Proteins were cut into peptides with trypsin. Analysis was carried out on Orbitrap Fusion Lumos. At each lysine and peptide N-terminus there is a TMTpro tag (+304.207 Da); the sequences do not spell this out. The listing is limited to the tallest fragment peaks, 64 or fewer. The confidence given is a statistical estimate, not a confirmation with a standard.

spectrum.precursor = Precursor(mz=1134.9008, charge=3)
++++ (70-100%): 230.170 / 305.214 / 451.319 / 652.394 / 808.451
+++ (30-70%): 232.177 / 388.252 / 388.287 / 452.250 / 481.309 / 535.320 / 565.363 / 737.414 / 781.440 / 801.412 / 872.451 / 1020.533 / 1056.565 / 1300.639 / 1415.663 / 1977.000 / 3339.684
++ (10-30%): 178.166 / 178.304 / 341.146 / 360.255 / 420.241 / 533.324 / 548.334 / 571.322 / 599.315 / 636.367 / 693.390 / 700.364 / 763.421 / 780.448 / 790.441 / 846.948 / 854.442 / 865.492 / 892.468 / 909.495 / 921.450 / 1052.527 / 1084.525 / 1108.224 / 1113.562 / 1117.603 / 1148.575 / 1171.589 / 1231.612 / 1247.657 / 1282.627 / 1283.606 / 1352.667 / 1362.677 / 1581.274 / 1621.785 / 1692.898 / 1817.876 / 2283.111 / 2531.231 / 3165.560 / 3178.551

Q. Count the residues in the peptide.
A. Its length is 21 residues.

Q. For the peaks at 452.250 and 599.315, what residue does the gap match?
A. The gap comes to 147.065. The residue that fits is phenylalanine (F), residue mass 147.068.

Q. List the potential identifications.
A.
1. M[Oxidation]FTTAPDQVDKEDEDFQESNK (confident)

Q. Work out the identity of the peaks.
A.
451.319: y1
565.363: y2
652.394: y3
781.440: y4
909.495: y5
1056.565: y6
1171.589: y7
1300.639: y8
1415.663: y9
1977.000: y11
2531.231: y16
452.250: b1
599.315: b2
700.364: b3
801.412: b4
872.451: b5
1084.525: b7
548.334: y2-NH3
763.421: y4-H2O
892.468: y5-NH3
1282.627: y8-H2O
1283.606: y8-NH3
535.320: b2-CH4SO
636.367: b3-CH4SO
737.414: b4-CH4SO
808.451: b5-CH4SO
854.442: b5-H2O
1020.533: b7-CH4SO
1247.657: b9-CH4SO
1362.677: b10-CH4SO
2283.111: b15-CH4SO
571.322: a2
1113.562: precursor-CH4SO^3+
341.146: int. PDQ
305.214: intact tag

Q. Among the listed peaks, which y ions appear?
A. y1, y2, y3, y4, y5, y6, y7, y8, y9, y11 and y16.

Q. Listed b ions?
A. b1, b2, b3, b4, b5 and b7.